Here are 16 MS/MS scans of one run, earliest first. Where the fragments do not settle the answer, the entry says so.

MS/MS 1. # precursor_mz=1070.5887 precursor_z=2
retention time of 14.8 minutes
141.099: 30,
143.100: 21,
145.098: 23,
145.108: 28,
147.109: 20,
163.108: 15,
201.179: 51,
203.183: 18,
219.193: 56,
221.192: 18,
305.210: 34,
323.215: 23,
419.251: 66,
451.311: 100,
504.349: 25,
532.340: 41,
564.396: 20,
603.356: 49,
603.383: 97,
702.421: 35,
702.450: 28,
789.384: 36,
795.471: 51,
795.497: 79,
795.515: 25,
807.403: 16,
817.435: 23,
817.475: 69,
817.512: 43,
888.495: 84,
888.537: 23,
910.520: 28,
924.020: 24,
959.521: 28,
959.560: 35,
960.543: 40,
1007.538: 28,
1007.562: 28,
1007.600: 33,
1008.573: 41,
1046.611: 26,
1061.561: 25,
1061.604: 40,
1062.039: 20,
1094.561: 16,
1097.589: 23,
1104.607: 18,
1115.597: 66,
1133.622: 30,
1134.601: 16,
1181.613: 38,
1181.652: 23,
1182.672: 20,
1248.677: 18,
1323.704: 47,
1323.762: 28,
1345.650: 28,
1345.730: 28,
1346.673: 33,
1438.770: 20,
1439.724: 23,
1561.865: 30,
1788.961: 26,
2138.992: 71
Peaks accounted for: 451.311: y(1) | 564.396: y(2) | 795.497: y(5) | 910.520: y(6) | 1007.562: y(7) | 1181.613: y(9) | 1323.704: y(11) | 419.251: b(1) | 532.340: b(2) | 603.383: b(3) | 702.450: b(4) | 817.475: b(5) | 888.495: b(6) | 959.560: b(7) | 1133.622: b(9) | 1115.597: b(9)-H2O | 504.349: a(2) | 1061.604: prec-H2O++ | 305.210: tag ion
Top hit: [iTRAQ8plex]-NLAVDAASSPN[Deamidated]GSSLK[iTRAQ8plex]
Probability: 98%
Modified residues: an iTRAQ 8-plex tag on the N-terminus, deamidation on N11 and an iTRAQ 8-plex tag on K16; Intensity explained: 43%

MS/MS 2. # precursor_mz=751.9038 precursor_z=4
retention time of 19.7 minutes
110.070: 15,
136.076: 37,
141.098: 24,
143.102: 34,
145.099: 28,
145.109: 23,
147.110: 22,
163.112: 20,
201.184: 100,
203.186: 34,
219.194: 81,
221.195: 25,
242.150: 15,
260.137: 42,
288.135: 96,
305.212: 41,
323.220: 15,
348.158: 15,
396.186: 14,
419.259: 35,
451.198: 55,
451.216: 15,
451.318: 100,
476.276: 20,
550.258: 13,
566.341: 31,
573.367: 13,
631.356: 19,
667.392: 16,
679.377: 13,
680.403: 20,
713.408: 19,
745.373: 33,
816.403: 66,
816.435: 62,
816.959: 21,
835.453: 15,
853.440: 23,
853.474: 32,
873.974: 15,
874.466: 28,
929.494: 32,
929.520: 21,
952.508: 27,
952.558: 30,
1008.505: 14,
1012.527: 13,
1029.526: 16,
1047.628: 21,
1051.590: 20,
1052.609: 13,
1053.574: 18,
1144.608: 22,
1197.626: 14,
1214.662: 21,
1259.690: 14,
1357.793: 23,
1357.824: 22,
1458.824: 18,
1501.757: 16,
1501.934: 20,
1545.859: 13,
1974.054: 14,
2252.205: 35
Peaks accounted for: 451.318: y(1) | 566.341: y(2) | 713.408: y(3) | 573.367: y(4)++ | 1357.793: y(6) | 1458.824: y(7) | 1545.859: y(8) | 816.959: y(9)++ | 874.466: y(10)++ | 419.259: b(1) | 476.276: b(2) | 745.373: b(5) | 816.403: b(6) | 929.494: b(7) | 1144.608: b(9) | 1012.527: b(8)-H2O | 305.212: tag ion
Top hit: [iTRAQ8plex]-NGPGN[Deamidated]ALTNLDSSTPDK[iTRAQ8plex]FDK[iTRAQ8plex]
Probability: 90%
Modified residues: an iTRAQ 8-plex tag on the N-terminus, deamidation on N5, an iTRAQ 8-plex tag on K17 and an iTRAQ 8-plex tag on K20; Intensity explained: 29%

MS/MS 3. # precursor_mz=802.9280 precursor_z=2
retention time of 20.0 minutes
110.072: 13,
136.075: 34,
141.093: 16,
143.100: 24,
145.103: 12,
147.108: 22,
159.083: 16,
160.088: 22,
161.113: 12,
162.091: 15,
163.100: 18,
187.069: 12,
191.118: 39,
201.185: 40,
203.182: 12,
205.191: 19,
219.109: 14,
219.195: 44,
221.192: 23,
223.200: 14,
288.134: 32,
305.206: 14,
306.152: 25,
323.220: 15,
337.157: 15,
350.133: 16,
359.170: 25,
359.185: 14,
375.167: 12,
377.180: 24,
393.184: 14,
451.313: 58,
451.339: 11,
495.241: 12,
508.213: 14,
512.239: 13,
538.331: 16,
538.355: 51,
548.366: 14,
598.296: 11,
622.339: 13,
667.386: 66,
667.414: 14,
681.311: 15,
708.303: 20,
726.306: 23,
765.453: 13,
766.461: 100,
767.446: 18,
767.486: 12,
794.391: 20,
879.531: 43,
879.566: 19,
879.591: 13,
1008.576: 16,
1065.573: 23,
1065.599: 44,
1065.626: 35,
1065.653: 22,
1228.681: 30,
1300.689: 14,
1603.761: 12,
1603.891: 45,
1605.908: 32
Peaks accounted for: 451.313: y(1) | 538.355: y(2) | 667.386: y(3) | 766.461: y(4) | 879.531: y(5) | 1008.576: y(6) | 1065.599: y(7) | 1228.681: y(8) | 219.109: b(2) | 377.180: b(4) | 726.306: b(7) | 288.134: b(3)-H2O | 359.170: b(4)-H2O | 708.303: b(7)-H2O | 191.118: a(2) | 794.391: prec-NH3++ | 187.069: int. GE | 350.133: int. YGE | 136.075: immonium Y
Top hit: AFSAYGEIVESK[iTRAQ8plex]
Probability: 99%
Modified residues: an iTRAQ 8-plex tag on K12; Intensity explained: 45%

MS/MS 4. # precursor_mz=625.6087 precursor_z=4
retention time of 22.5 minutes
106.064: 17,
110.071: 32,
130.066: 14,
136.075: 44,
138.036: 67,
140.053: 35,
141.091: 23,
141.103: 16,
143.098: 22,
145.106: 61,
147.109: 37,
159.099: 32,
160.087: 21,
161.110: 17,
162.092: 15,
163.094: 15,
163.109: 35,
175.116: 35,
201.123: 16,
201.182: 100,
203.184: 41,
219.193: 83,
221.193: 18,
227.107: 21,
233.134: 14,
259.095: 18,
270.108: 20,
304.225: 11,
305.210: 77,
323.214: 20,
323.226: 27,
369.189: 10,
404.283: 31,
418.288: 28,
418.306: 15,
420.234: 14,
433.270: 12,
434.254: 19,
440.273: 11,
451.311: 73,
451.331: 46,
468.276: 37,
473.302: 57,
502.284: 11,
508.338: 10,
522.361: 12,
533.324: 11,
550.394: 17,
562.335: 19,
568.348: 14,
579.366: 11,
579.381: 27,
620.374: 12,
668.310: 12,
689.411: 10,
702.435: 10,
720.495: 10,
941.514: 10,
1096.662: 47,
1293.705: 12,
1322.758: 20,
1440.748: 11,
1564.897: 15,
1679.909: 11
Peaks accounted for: 451.311: y(1) | 522.361: y(2) | 579.381: y(3) | 468.276: y(6)++ | 1096.662: b(4) | 1322.758: b(6) | 1564.897: b(8) | 1679.909: b(9) | 305.210: tag ion
Top hit: [iTRAQ8plex]-LK[iTRAQ8plex]MDPELEN[Deamidated]QIGAK[iTRAQ8plex]
Probability: 65%
Not ruled out: [iTRAQ8plex]-LK[iTRAQ8plex]MDPELENQ[Deamidated]IGAK[iTRAQ8plex], probability 5%; anything else, probability 30%

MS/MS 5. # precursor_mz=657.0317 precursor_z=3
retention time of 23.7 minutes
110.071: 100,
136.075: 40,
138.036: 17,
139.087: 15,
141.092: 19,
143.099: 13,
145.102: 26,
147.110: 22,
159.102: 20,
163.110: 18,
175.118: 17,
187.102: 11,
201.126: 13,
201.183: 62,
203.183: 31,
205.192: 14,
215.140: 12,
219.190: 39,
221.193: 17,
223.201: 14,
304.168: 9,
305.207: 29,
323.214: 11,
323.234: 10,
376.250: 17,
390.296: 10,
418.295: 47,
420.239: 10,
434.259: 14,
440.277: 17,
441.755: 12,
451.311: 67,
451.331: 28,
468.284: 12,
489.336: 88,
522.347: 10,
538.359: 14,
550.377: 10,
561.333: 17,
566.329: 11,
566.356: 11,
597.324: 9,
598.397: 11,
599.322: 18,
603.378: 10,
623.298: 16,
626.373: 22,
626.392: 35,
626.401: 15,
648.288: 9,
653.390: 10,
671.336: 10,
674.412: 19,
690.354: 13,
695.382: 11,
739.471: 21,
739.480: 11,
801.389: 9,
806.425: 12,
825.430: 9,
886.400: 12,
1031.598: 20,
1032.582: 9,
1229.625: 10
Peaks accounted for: 451.311: y(1) | 566.356: y(2) | 695.382: y(3) | 1229.625: y(7) | 418.295: b(1) | 489.336: b(2) | 626.392: b(3) | 739.480: b(4) | 1031.598: b(6) | 806.425: y(4)-H2O | 390.296: a(1) | 598.397: a(3) | 110.071: immonium H | 136.075: immonium Y
Top hit: [iTRAQ8plex]-LAHLYEIEEDK[iTRAQ8plex] isolated at M+1
Probability: 99%
Modified residues: an iTRAQ 8-plex tag on the N-terminus and an iTRAQ 8-plex tag on K11; Intensity explained: 37%

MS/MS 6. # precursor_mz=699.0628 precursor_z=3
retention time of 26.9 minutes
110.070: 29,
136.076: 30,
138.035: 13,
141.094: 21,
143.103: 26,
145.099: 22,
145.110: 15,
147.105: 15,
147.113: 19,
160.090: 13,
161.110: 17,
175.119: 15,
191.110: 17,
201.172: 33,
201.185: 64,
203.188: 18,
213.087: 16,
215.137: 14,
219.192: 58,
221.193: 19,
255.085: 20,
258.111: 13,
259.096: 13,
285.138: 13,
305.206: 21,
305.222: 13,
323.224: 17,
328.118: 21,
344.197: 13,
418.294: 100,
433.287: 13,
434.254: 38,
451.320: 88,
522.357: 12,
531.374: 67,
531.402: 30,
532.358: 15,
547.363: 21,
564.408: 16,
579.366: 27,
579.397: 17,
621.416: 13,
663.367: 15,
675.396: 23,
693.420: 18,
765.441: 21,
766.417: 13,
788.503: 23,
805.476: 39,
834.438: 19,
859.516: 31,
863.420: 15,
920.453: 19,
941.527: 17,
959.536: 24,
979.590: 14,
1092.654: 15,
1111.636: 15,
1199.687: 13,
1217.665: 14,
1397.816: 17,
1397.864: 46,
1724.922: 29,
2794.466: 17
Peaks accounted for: 451.320: y(1) | 765.441: y(4) | 434.254: b(1) | 675.396: b(3) | 859.516: b(5) | 1217.665: b(8) | 766.417: y(11)-NH3++
Top hit: [iTRAQ8plex]-ELQLAQETIAN[Deamidated]QK[iTRAQ8plex]
Probability: 45%
Not ruled out: anything else, probability 55%

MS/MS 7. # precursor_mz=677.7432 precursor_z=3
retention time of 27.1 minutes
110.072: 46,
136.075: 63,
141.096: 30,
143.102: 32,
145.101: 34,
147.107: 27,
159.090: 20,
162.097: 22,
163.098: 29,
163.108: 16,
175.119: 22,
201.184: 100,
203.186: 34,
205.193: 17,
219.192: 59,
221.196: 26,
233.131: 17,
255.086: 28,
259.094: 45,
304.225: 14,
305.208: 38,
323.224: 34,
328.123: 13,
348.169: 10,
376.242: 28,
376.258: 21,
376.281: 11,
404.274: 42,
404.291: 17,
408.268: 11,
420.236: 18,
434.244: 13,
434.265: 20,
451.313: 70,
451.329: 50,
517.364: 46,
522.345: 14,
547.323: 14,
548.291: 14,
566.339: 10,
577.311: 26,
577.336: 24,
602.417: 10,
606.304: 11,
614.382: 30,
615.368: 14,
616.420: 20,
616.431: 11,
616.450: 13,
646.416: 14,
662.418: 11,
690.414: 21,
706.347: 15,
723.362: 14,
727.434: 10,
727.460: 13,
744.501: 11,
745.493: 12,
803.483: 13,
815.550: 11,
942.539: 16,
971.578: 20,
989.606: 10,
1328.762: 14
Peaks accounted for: 451.313: y(1) | 614.382: y(2) | 727.460: y(3) | 942.539: y(5) | 404.274: b(1) | 517.364: b(2) | 616.431: b(3) | 744.501: b(4) | 989.606: b(7) | 971.578: b(7)-H2O | 376.281: a(1) | 136.075: immonium Y
Top hit: [iTRAQ8plex]-VIVQASSVSQLYK[iTRAQ8plex] isolated at M+1
Probability: 99%
Modified residues: an iTRAQ 8-plex tag on the N-terminus and an iTRAQ 8-plex tag on K13; Intensity explained: 22%

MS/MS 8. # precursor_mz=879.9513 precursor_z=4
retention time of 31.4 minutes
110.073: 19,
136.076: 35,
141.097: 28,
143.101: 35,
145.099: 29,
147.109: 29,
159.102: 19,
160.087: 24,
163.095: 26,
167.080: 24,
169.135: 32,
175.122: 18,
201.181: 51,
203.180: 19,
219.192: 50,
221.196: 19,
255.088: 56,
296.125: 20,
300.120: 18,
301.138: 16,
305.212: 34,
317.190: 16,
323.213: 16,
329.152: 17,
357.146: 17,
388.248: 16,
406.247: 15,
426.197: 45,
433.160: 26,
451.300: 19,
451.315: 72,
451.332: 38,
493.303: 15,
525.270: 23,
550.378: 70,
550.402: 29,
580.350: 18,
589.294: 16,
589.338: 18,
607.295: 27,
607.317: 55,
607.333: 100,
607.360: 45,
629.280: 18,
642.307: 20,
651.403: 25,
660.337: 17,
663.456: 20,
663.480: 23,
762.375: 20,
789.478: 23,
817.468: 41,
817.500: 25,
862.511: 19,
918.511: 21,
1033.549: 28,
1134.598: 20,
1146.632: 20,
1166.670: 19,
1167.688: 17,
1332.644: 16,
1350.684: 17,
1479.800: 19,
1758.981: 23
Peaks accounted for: 451.315: y(1) | 550.378: y(2) | 663.480: y(3) | 1166.670: y(8) | 1479.800: y(11) | 607.333: b(3) | 817.468: b(5) | 918.511: b(6) | 1033.549: b(7) | 1134.598: b(8) | 1350.684: b(10) | 1332.644: b(10)-H2O | 789.478: a(5) | 300.120: int. PSD | 426.197: int. PVGGD | 136.076: immonium Y | 305.212: tag ion
Top hit: [iTRAQ8plex]-TSNPITN[Deamidated]TDTPVGGDVYPSEPSDGFIVK[iTRAQ8plex]
Probability: 90%
Modified residues: an iTRAQ 8-plex tag on the N-terminus, deamidation on N7 and an iTRAQ 8-plex tag on K28; Intensity explained: 34%

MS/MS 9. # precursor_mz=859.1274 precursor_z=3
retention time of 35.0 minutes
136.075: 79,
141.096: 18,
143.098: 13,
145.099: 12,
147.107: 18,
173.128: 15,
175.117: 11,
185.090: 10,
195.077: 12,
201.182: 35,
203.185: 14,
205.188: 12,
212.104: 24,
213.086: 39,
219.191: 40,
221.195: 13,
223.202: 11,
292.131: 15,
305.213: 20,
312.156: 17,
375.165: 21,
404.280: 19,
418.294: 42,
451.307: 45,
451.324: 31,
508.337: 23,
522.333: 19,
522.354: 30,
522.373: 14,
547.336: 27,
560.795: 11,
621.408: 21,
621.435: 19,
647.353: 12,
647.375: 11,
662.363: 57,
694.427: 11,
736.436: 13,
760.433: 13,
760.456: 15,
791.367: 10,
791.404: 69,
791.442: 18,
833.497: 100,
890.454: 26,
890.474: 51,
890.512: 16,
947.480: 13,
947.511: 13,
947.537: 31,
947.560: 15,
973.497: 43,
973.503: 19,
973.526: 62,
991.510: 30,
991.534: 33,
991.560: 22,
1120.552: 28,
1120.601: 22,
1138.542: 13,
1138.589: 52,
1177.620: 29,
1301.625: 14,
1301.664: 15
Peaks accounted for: 451.324: y(1) | 508.337: y(2) | 694.427: y(4) | 404.280: b(1) | 647.375: b(3) | 760.456: b(4) | 1120.601: b(8) | 1177.620: b(9) | 791.442: y(5)-H2O | 136.075: immonium Y | 305.213: tag ion
Top hit: [iTRAQ8plex]-VNEITSGN[Deamidated]GVEVVYDSVGK[iTRAQ8plex]
Probability: 50%
Not ruled out: anything else, probability 50%

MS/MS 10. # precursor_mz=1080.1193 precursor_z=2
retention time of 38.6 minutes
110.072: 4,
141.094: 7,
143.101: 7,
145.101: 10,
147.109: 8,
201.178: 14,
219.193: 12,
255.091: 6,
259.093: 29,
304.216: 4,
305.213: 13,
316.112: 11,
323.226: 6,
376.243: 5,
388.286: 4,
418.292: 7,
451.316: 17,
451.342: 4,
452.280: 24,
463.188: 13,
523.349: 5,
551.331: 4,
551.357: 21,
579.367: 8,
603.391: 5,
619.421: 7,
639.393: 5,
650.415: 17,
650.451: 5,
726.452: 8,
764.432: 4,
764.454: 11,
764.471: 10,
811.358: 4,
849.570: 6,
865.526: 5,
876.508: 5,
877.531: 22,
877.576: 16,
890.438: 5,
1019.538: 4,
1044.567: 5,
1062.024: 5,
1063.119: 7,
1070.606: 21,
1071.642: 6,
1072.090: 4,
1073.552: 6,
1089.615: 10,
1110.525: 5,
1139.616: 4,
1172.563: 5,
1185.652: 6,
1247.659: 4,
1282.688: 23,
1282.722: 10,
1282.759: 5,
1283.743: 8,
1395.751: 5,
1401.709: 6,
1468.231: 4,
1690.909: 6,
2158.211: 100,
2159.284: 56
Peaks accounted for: 451.316: y(1) | 579.367: y(2) | 726.452: y(3) | 1070.606: y(7) | 1185.652: y(8) | 1282.688: y(9) | 1395.751: y(10) | 452.280: b(1) | 551.357: b(2) | 650.415: b(3) | 764.454: b(4) | 877.531: b(5) | 1089.615: b(7) | 1690.909: b(13)-H2O | 523.349: a(2) | 305.213: tag ion
Top hit: [iTRAQ8plex]-FVVNLPN[Deamidated]GTSVFQK[iTRAQ8plex]
Probability: 99%
Modified residues: an iTRAQ 8-plex tag on the N-terminus, deamidation on N7 and an iTRAQ 8-plex tag on K14; Intensity explained: 31%

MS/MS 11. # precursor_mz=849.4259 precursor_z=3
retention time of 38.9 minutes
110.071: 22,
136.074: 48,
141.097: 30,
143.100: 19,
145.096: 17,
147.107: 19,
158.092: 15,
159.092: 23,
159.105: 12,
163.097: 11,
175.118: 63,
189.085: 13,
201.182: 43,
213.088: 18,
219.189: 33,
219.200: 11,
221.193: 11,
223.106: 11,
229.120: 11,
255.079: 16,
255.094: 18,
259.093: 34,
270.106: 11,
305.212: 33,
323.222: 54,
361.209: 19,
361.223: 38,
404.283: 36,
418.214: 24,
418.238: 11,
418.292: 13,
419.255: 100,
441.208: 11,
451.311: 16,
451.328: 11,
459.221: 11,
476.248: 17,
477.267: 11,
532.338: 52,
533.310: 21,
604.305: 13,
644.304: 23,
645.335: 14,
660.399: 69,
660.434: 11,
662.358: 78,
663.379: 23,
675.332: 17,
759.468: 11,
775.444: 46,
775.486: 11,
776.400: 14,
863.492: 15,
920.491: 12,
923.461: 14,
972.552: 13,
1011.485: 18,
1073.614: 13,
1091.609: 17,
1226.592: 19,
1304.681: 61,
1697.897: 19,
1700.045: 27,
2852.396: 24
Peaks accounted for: 175.118: y(1) | 361.223: y(3) | 476.248: y(4) | 604.305: y(5) | 675.332: y(6) | 776.400: y(7) | 923.461: y(8) | 404.283: b(1) | 662.358: b(3) | 775.444: b(4) | 1091.609: b(7) | 158.092: y(1)-NH3 | 459.221: y(4)-NH3 | 305.212: tag ion
Top hit: [iTRAQ8plex]-VEEISQTIDSESFTAQN[Deamidated]SVR isolated at M+1
Probability: 90%
Modified residues: an iTRAQ 8-plex tag on the N-terminus and deamidation on N17; Intensity explained: 26%

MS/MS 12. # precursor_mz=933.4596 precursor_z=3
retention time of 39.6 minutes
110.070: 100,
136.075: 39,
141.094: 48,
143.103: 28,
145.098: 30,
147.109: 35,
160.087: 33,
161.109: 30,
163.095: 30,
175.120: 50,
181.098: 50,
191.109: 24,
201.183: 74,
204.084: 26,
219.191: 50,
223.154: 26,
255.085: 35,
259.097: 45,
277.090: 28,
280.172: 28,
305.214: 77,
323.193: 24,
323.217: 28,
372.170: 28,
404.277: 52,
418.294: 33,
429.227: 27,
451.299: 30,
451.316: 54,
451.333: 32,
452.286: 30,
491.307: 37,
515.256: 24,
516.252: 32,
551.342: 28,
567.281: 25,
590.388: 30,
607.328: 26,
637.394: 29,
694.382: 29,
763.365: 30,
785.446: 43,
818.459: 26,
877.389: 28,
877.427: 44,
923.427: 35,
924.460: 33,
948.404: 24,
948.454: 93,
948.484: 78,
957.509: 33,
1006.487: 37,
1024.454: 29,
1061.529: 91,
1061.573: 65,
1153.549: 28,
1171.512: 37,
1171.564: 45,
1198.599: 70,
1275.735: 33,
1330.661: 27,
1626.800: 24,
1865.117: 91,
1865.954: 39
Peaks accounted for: 175.120: y(1) | 877.427: y(8) | 948.454: y(9) | 1061.529: y(10) | 1198.599: y(11) | 1626.800: y(15) | 607.328: b(3) | 923.427: b(6) | 1171.564: b(8) | 1006.487: b(7)-H2O | 1153.549: b(8)-H2O | 110.070: immonium H | 305.214: tag ion
Top hit: [iTRAQ8plex]-SQSSNDTFPTVMHIAAAMEVNSR isolated at M+1
Probability: 90%
Modified residues: an iTRAQ 8-plex tag on the N-terminus; Intensity explained: 28%

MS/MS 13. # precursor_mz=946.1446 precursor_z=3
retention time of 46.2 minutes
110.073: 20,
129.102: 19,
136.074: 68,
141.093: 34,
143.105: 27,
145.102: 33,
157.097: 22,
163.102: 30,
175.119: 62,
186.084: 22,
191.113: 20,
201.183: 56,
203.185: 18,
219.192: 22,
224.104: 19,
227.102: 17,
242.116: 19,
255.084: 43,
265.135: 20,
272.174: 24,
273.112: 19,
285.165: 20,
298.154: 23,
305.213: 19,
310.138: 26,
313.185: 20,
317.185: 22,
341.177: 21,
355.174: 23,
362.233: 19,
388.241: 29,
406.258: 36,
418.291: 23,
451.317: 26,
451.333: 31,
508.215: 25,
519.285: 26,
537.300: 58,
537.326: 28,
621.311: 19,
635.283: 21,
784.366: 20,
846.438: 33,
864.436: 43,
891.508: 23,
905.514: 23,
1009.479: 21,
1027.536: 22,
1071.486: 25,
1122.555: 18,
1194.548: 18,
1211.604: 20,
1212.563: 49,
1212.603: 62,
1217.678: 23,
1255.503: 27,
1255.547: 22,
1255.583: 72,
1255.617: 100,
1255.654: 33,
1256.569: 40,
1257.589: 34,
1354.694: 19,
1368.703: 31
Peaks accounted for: 175.119: y(1) | 508.215: y(4) | 621.311: y(5) | 784.366: y(6) | 1071.486: y(9) | 1255.583: y(11) | 406.258: b(1) | 537.300: b(2) | 864.436: b(5) | 1212.603: b(8) | 1368.703: b(10) | 519.285: b(2)-H2O | 846.438: b(5)-H2O | 1009.479: b(6)-H2O | 224.104: int. PSG-H2O | 242.116: int. PSG | 635.283: int. PSGVMY | 136.074: immonium Y | 305.213: tag ion
Top hit: [iTRAQ8plex]-TMPETYQGVGLVPSGVMYISMDR isolated at M+1
Probability: 99%
Modified residues: an iTRAQ 8-plex tag on the N-terminus; Intensity explained: 36%

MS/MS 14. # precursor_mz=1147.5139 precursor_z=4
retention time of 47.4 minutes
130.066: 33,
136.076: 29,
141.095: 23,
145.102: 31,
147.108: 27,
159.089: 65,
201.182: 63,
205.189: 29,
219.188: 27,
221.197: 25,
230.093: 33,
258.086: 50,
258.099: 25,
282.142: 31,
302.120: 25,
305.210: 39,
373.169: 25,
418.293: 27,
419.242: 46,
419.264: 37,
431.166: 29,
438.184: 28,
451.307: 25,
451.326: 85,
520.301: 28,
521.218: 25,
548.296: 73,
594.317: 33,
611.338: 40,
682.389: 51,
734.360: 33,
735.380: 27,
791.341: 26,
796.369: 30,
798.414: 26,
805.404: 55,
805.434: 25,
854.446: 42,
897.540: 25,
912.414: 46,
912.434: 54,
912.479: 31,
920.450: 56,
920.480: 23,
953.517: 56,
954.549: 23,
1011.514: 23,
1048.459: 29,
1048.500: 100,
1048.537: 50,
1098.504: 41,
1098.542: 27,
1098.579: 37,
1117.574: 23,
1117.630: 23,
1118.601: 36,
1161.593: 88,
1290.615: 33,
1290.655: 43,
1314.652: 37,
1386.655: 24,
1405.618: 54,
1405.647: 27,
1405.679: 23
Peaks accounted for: 451.326: y(1) | 611.338: y(2) | 682.389: y(3) | 912.434: y(5) | 1011.514: y(6) | 1098.542: y(7) | 419.264: b(1) | 548.296: b(2) | 805.404: b(4) | 920.450: b(5) | 1048.500: b(6) | 1161.593: b(7) | 1290.615: b(8) | 1405.647: b(9) | 594.317: y(2)-NH3 | 520.301: a(2) | 136.076: immonium Y | 159.089: immonium W | 305.210: tag ion
Top hit: [iTRAQ8plex]-NEWADQIEDWENC[Carbamidomethyl]SATDIPC[Carbamidomethyl]PTTYASESVDDAC[Carbamidomethyl]K[iTRAQ8plex] isolated at M+1
Probability: 80%
Not ruled out: [iTRAQ8plex]-NEWADQIEDWEN[Deamidated]C[Carbamidomethyl]SATDIPC[Carbamidomethyl]PTTYASESVDDAC[Carbamidomethyl]K[iTRAQ8plex], probability 5%

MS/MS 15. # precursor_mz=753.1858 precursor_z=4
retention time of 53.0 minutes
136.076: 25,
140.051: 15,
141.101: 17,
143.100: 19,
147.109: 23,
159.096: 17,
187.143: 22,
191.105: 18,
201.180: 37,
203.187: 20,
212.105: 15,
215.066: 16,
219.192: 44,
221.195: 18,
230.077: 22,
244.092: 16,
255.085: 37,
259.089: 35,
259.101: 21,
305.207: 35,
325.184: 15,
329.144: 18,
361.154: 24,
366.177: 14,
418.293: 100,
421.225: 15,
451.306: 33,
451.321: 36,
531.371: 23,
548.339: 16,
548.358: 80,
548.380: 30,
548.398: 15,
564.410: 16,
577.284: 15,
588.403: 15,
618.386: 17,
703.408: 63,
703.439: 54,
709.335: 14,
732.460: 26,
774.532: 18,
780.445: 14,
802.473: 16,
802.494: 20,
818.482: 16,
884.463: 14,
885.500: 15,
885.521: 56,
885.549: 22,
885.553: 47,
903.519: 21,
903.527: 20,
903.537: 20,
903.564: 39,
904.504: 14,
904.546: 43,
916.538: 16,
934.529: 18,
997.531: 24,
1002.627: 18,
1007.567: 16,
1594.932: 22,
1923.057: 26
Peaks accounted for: 451.321: y(1) | 548.380: y(2) | 774.532: y(4) | 732.460: y(10)++ | 1594.932: y(11) | 1923.057: y(15) | 418.293: b(1) | 531.371: b(2) | 588.403: b(3) | 703.439: b(4) | 802.494: b(5) | 903.537: b(6) | 885.521: b(6)-H2O | 230.077: int. N[Deamidated]GG | 244.092: int. AN[Deamidated]G | 329.144: int. N[Deamidated]GGV | 366.177: int. N[Deamidated]IH
Top hit: [iTRAQ8plex]-LLGDVTIAN[Deamidated]GGVMPN[Deamidated]IHNLLLPK[iTRAQ8plex]
Probability: 60%
Not ruled out: [iTRAQ8plex]-LLGDVTIAN[Deamidated]GGVMPNIHN[Deamidated]LLLPK[iTRAQ8plex], probability 30%

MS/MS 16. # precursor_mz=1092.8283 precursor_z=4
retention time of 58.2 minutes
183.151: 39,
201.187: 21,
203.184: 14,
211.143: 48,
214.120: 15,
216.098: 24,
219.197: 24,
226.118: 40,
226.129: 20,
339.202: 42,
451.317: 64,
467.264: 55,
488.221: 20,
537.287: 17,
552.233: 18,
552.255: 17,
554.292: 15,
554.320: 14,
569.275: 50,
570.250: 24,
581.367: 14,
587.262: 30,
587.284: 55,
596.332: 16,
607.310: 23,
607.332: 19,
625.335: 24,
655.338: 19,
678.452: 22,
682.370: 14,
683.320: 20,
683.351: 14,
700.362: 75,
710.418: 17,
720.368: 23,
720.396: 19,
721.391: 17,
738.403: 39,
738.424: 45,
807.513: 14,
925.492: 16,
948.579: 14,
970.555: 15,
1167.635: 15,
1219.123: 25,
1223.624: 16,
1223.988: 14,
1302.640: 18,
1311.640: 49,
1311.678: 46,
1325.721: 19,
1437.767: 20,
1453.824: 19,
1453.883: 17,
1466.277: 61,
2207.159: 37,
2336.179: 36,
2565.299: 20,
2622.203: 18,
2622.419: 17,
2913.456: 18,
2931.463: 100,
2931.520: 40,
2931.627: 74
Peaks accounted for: 451.317: y(1) | 678.452: y(4) | 970.555: y(6) | 1453.824: y(10) | 2207.159: y(16) | 2336.179: y(17) | 1219.123: y(18)++ | 2565.299: y(19) | 1311.640: y(20)++ | 2931.520: y(23) | 1466.277: y(23)++ | 1223.624: y(30)+++ | 587.284: b(6) | 700.362: b(7) | 925.492: b(9) | 1437.767: b(14) | 1302.640: y(20)-H2O++ | 2913.456: y(23)-H2O | 569.275: b(6)-H2O | 570.250: b(6)-NH3 | 339.202: int. IPQ | 467.264: int. PQLQ | 554.292: int. PQLQS | 625.335: int. PQLQSA
Top hit: SASQNVIPQLQSALPLVGQTEFNTFEDVRDLYEGGIK[iTRAQ8plex]
Probability: 90%
Modified residues: an iTRAQ 8-plex tag on K37; Intensity explained: 45%

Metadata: Species sampled: Arachis hypogaea. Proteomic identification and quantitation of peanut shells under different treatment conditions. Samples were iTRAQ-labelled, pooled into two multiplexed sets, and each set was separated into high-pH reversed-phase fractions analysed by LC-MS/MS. Sample conditions: run type: fraction series; material: shell; extract: high-pH reversed-phase peptide fraction; itraq channels: mixed treatment conditions. The proteins were cleaved with trypsin. The peptides were measured on TripleTOF 5600.